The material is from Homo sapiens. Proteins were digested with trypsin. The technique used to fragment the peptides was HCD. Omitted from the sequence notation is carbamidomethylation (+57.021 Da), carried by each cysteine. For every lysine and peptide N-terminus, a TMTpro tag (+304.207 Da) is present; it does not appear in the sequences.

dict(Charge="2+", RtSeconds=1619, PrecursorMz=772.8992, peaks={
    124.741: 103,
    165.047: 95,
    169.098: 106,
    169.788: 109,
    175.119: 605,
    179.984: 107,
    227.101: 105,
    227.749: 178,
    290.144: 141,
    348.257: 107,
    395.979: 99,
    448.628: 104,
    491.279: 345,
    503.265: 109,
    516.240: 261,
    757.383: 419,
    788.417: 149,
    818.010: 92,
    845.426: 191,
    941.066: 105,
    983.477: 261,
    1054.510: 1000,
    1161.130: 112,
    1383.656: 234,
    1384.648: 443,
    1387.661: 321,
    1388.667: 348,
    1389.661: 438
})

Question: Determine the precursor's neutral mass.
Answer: Computed: 1543.784 Da. Method: (m/z − 1.00728) × 2.

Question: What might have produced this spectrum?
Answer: ADAPEGLAPEDR
Probability: 99%

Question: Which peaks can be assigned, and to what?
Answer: 175.119: y(1) | 290.144: y(2) | 516.240: y(4) | 757.383: y(7) | 983.477: y(9) | 1054.510: y(10) | 491.279: b(2) | 788.417: b(5) | 845.426: b(6) | 348.257: a(1) | 169.098: int AP | 227.101: int PE

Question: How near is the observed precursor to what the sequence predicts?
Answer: m/z calculated: 772.8974. Resulting error: +2.3 ppm.